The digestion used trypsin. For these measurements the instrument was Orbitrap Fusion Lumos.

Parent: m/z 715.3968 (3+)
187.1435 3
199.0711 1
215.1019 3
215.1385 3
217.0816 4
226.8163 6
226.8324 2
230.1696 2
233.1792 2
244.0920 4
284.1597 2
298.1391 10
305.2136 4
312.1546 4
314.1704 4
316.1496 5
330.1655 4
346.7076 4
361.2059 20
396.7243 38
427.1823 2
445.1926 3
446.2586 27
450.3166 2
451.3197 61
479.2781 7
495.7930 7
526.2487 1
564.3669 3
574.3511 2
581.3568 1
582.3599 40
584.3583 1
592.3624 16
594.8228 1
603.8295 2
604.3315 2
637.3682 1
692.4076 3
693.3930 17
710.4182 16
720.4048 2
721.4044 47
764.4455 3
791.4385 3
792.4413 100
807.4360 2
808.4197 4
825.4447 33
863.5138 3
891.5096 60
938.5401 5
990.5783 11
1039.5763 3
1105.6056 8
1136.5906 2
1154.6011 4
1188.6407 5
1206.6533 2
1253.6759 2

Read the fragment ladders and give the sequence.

The precursor ion at m/z 715.3968 carries charge 3+, so its neutral mass is 2143.169 Da.

Take water plus a proton (19.018) as the start and read the y series from the C-terminus:
y1 451.3197: +432.3019 = K(+304.21)
y2 582.3599: +131.0402 = M
y3 710.4182: +128.0583 = Q
y4 825.4447: +115.0265 = D
y6 1039.5763: +214.1316 = possibly L/I + T (order not shown)
y7 1154.6011: +115.0248 = D
y8 1253.6759: +99.0748 = V
From the final y ion to the full peptide (MH+): 890.50 = residues left unassigned

We read the b series from the N-terminus, starting from a proton (1.007):
b2 479.2781: +478.2708 = perhaps S + S, after taking off the terminal +304.21
b3 592.3624: +113.0843 = L/I
b4 721.4044: +129.0420 = E
b5 792.4413: +71.0369 = A
b6 891.5096: +99.0683 = V
b7 990.5783: +99.0687 = V
b8 1105.6056: +115.0273 = D
b9 1206.6533: +101.0477 = T

b 1206.6533 plus y 825.4447 differs from the neutral mass plus two protons by 113.09 = L/I

That gives [gap 478.2708]LEAVVDTLDQMK[+304.2071]; these steps do not settle the rest. L is written for L/I.

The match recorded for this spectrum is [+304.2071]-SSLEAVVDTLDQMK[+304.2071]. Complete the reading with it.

478.2708 = [+304.2071]-SS (calculated 478.271)
Calculated mass 2143.169 Da; observed 2143.169 Da.

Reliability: very strong, 99%
Fragment matches: 187.1435 = internal TL-28, 199.0711 = internal DT-18, 215.1019 = internal VD, 215.1385 = internal TL, 217.0816 = internal DT, 244.0920 = internal DQ, 298.1391 = internal VDT-18, 305.2136 = intact tag, 312.1546 = internal SLE-18, 314.1704 = internal LEA, 316.1496 = internal VDT, 330.1655 = internal SLE, 445.1926 = internal DTLD, 451.3197 = y1, 479.2781 = b2, 564.3669 = a3, 574.3511 = b3-18, 582.3599 = y2, 592.3624 = b3, 692.4076 = y3-18, 693.3930 = y3-17, 710.4182 = y3, 721.4044 = b4, 764.4455 = a5, 792.4413 = b5, 807.4360 = y4-18, 808.4197 = y4-17, 825.4447 = y4, 863.5138 = a6, 891.5096 = b6, 990.5783 = b7, 1039.5763 = y6, 1105.6056 = b8, 1136.5906 = y7-18, 1154.6011 = y7, 1188.6407 = b9-18, 1206.6533 = b9, 1253.6759 = y8